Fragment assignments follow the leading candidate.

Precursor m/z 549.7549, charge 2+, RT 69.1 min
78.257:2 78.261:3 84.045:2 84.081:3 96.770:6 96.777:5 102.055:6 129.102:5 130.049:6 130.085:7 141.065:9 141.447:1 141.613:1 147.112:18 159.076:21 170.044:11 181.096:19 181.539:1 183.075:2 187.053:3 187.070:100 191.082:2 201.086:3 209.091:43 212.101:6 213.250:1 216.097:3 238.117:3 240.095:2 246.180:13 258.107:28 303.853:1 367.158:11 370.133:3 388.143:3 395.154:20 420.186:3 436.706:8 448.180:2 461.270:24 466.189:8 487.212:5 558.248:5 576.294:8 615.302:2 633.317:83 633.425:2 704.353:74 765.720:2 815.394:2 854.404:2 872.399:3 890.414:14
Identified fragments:
147.112 → y1 +K
246.180 → y2 +V
461.270 → y4 +SQ
576.294 → y5 +D
633.317 → y6 +G
704.353 → y7 +A
890.414 → y9 +GE
209.091 → b2 +[Gln->pyro-Glu]-QP
395.154 → b4 +GE
466.189 → b5 +A
129.102 → y1-H2O
130.085 → y1-NH3
615.302 → y6-H2O
872.399 → y9-H2O
436.706 → y9-H2O++
191.082 → b2-H2O
448.180 → b5-H2O
84.045 → a1
181.096 → a2
238.117 → a3
367.158 → a4
159.076 → int(GE-CO)
183.075 → int(EA-H2O)
187.070 → int(GE)
201.086 → int(EA)
216.097 → int(SQ)
240.095 → int(GEA-H2O)
258.107 → int(GEA)
388.143 → int(GDSQ)
84.081 → imm(K-NH3)
102.055 → imm(E)
Suggested sequence: [Gln->pyro-Glu]-QPGEAGDSQVK, probability 99%
PTMs: cyclisation to pyroglutamate on the N-terminus | Calculated mass: 1097.4989 Da | Precursor mass error: -3.3 ppm | Explained intensity: 87%

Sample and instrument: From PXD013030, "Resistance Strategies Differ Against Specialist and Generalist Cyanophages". Experimental condition: organism: Synechococcus; treatment: cyanophage infection. Digestion enzyme: trypsin. MS/MS on Q Exactive, fragmentation by HCD.